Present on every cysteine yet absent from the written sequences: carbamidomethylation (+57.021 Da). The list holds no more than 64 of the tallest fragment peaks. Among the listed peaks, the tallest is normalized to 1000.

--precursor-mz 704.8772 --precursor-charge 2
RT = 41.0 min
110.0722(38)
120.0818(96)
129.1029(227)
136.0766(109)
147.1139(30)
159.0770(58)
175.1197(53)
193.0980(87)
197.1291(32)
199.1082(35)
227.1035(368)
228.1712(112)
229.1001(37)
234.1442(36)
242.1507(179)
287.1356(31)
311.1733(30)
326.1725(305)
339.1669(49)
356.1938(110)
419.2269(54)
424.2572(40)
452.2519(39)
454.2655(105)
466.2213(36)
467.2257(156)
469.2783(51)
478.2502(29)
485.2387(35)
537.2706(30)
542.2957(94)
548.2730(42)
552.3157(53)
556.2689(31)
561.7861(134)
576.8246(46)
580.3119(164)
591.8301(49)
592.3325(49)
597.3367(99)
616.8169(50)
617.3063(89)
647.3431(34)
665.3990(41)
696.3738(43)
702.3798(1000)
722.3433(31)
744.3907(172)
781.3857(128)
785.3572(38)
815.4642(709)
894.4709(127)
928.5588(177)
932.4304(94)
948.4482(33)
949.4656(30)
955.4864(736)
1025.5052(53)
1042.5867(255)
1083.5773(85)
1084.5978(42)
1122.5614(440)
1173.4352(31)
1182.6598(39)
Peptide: PEVKPNPVEGGASK
Match probability: 99%
Modified residues: none; Elemental formula: C61H101N17O21; Precursor error: +2.9 ppm; Matched intensity: 33%; Protein: Glutamate--cysteine ligase catalytic subunit (GCLC, P48506); Measured neutral mass: 1407.740 Da
Assignments:
110.0722(38) unknown
120.0818(96) unknown
129.1029(227) y1-H2O
136.0766(109) unknown
147.1139(30) y1
159.0770(58) unknown
175.1197(53) unknown
193.0980(87) unknown
197.1291(32) unknown
199.1082(35) a2
227.1035(368) b2
228.1712(112) unknown
229.1001(37) unknown
234.1442(36) y2
242.1507(179) unknown
287.1356(31) unknown
311.1733(30) internal NPV
326.1725(305) b3
339.1669(49) unknown
356.1938(110) unknown
419.2269(54) y5
424.2572(40) unknown
452.2519(39) unknown
454.2655(105) b4
466.2213(36) unknown
467.2257(156) unknown
469.2783(51) unknown
478.2502(29) y10²⁺
485.2387(35) unknown
537.2706(30) internal PNPVE
542.2957(94) y11²⁺
548.2730(42) y6
552.3157(53) unknown
556.2689(31) unknown
561.7861(134) unknown
576.8246(46) unknown
580.3119(164) unknown
591.8301(49) y12²⁺
592.3325(49) y12²⁺ M+1
597.3367(99) unknown
616.8169(50) unknown
617.3063(89) unknown
647.3431(34) y7
665.3990(41) unknown
696.3738(43) precursor-NH3²⁺
702.3798(1000) unknown
722.3433(31) unknown
744.3907(172) y8
781.3857(128) unknown
785.3572(38) unknown
815.4642(709) unknown
894.4709(127) unknown
928.5588(177) unknown
932.4304(94) unknown
948.4482(33) unknown
949.4656(30) unknown
955.4864(736) y10
1025.5052(53) unknown
1042.5867(255) unknown
1083.5773(85) y11
1084.5978(42) unknown
1122.5614(440) unknown
1173.4352(31) unknown
1182.6598(39) y12

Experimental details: The sample was taken from Homo sapiens. The peptide ions were fragmented by HCD.